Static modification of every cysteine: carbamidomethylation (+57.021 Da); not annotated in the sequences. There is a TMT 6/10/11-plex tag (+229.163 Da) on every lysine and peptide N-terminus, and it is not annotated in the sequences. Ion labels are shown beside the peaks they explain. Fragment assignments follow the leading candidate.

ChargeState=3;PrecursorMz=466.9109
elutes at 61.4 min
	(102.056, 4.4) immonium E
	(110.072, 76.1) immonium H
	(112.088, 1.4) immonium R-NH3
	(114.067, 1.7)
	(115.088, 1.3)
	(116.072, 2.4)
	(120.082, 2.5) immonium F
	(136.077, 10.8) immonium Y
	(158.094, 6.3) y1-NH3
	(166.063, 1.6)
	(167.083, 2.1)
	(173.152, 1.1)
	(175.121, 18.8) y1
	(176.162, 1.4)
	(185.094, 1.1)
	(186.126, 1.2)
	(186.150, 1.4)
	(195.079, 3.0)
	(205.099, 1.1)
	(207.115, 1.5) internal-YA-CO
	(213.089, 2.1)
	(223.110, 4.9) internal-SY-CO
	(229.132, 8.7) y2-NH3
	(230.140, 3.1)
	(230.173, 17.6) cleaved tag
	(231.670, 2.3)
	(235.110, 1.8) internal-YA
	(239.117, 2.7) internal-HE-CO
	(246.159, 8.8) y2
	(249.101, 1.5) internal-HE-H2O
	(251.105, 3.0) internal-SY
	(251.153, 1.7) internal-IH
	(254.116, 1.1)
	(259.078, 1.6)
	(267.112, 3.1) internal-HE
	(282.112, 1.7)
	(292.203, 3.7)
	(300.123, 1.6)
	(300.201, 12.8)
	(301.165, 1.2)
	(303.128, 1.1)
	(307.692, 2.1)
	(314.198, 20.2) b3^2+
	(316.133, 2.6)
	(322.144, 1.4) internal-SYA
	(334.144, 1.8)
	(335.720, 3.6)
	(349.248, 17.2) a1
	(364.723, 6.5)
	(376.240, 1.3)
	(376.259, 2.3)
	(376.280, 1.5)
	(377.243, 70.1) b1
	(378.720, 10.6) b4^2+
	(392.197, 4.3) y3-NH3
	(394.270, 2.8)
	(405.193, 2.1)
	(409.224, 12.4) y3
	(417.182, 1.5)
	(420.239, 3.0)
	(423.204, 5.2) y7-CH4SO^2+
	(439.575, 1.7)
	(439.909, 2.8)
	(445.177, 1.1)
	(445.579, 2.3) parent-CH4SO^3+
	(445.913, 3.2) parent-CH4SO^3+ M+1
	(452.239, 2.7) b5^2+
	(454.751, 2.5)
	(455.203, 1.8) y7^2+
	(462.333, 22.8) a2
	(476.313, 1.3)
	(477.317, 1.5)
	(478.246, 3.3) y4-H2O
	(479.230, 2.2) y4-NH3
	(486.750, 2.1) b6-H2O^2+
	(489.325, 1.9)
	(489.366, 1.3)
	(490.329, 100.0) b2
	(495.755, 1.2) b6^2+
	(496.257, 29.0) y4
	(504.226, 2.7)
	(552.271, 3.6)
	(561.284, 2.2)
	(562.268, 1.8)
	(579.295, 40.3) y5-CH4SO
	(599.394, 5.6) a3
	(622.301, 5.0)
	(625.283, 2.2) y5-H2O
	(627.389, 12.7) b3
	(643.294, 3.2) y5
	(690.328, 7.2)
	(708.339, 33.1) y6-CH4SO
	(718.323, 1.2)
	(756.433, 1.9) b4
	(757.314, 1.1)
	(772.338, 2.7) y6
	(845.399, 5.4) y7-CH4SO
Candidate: FIHEM(+15.99)SYAR
Confidence in the match: confident, 99%
Modified residues: oxidation on M5; Calculated monoisotopic mass: 1397.6965 Da; Mass error: +10.3 ppm; Matched intensity: 83%; Cleavages seen: 8 of 8; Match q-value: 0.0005; Protein match: CRISPR-associated exonuclease Cas4 (Dhaf_3932, B8FSF9); Protein positions: 44-52; Order not shown by the fragments: none

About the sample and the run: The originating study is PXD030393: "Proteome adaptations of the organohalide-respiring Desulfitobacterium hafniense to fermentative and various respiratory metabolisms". The sample originates from Desulfitobacterium hafniense DCB-2. Cell pellets sonicated, SDS-solubilised, FASP digestion with Lys-C/trypsin, TMT10plex labelling, pooled, OFF-Gel fractionation into 12 fractions; nano RP C18 LC on Orbitrap Fusion Lumos, top-speed DDA with HCD. Experimental condition: strain: DCB-2; material: cells; extract: OFF-Gel peptide fraction; fraction: 09. Protein digestion was performed with trypsin. Peptides were fragmented with HCD and the spectra were recorded on Orbitrap Fusion Lumos.